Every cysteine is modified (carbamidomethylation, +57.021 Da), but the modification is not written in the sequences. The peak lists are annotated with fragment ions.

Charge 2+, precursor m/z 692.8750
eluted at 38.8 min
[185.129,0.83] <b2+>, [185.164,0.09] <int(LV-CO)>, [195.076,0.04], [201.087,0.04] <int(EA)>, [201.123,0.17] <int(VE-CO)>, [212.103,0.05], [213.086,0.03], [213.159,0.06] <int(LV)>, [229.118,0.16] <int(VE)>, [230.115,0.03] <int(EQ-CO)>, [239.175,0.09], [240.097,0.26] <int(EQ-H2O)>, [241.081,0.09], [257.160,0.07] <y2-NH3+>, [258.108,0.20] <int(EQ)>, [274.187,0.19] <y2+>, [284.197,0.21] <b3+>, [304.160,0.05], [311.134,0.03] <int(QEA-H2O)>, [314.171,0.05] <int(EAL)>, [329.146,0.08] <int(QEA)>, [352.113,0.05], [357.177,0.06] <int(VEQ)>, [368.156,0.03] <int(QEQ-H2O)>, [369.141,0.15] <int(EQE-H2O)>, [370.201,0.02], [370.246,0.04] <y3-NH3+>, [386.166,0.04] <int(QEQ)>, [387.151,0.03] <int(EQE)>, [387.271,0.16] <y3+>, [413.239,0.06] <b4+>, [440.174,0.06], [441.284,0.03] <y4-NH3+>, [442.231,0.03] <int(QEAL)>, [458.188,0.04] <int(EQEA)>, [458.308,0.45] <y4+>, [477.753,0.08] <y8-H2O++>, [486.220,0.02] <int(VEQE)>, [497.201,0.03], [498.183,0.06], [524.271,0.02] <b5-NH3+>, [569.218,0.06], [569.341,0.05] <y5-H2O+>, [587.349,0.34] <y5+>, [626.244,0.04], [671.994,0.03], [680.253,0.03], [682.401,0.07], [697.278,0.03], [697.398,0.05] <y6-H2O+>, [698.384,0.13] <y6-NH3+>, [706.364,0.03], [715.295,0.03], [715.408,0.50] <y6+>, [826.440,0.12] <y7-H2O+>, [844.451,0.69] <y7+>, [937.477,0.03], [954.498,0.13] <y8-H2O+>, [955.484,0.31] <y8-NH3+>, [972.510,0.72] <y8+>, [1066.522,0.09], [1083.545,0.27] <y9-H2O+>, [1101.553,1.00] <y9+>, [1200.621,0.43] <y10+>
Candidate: ALVEQEQEALVR
Confidence: 0.99
Mods: none
Molecular formula: C59H101N17O21
Theoretical neutral mass: 1383.7358 Da
Share of listed intensity explained: 89%
Protein's organism: Leishmania mexicana
Precursor neutral mass: 1383.735 Da

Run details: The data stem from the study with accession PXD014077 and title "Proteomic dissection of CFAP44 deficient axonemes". The specimen is from Leishmania mexicana MHOM/GT/2001/U1103. The sample: strain: MHOM/GT/2001/U1103 Cas9 T7; material: flagellar skeletons (axonemes) of promastigotes; genotype: parental (Cas9 T7); extract: detergent- and salt-insoluble flagellar skeleton fraction. The peptides come from proteins digested with trypsin. Acquisition details: instrument Q Exactive, fragmentation HCD.